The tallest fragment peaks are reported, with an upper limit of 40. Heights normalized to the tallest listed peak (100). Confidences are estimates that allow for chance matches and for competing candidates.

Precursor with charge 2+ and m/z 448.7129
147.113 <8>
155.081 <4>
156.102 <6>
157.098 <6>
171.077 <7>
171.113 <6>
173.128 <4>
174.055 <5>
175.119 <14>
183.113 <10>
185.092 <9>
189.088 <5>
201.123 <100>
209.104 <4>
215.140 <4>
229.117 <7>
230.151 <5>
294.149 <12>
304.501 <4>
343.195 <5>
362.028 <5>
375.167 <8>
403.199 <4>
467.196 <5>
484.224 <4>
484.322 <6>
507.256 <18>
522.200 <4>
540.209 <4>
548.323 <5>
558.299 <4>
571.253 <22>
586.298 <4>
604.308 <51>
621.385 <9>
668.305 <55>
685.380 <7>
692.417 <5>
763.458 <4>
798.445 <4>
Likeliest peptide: DLPSW[+3.9949]M[+15.9949]K (highly likely)
Elemental formula: C39H61N9O13S | Theoretical neutral mass: 895.4110 Da | Cleavages seen: 5 of 6 | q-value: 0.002 | Taxon: Homo sapiens | Residues whose order the peaks leave open: D1-L2
Peak annotations: y(1) at 147.113, y(2) at 294.149, y(3) at 484.224, y(4) at 571.253, y(5) at 668.305, b(2) at 229.117, y(2)-CH4SO at 230.151, y(3)-NH3 at 467.196, y(4)-CH4SO at 507.256, y(5)-CH4SO at 604.308, a(2) at 201.123, internal-PS-CO at 157.098, internal-PS at 185.092, internal-PSW[+3.9949] at 375.167, internal-PSW[+3.9949]M[+15.9949] at 522.200

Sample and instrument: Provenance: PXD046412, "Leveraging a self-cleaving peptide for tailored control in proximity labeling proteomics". The sample was sourced from Homo sapiens. Digestion: trypsin. Recorded on Q Exactive HF. These are deconvoluted peaks, so an ion of higher charge, the precursor included, can appear at its 1+ m/z.